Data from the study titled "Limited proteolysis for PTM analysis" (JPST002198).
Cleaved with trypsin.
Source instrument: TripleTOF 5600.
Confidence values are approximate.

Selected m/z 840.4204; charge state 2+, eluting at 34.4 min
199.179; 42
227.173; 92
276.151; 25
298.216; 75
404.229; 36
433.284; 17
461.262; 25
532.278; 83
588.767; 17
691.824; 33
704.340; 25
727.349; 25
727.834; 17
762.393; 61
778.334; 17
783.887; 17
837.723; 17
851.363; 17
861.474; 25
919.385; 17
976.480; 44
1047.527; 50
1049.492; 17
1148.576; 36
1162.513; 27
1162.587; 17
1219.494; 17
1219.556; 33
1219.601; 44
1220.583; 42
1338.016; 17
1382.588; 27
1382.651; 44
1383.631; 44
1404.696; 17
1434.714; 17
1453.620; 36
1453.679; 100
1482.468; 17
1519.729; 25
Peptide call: IIAYGDADVMVAGGAEK (confidence 99%)
Modified residues: none; Formula: C73H118N18O25S; Theoretical neutral mass: 1678.8236 Da; Intensity explained: 64%; Cleavages seen: 12 of 16; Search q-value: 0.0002; Taxon: Escherichia coli; Residues whose order the peaks leave open: G5-D6, G13-A15, E16-K17
Fragment annotation: 199.179 = a(2); 227.173 = b(2); 276.151 = y(2); 298.216 = b(3); 532.278 = y(6); 691.824 = y(14)(2+); 727.349 = y(15)(2+); 762.393 = y(8); 783.887 = y(16)(2+); 861.474 = y(9); 976.480 = y(10); 1047.527 = y(11); 1049.492 = b(10); 1148.576 = b(11); 1219.556 = y(13); 1219.601 = b(12); 1382.651 = y(14); 1404.696 = b(15); 1453.679 = y(15)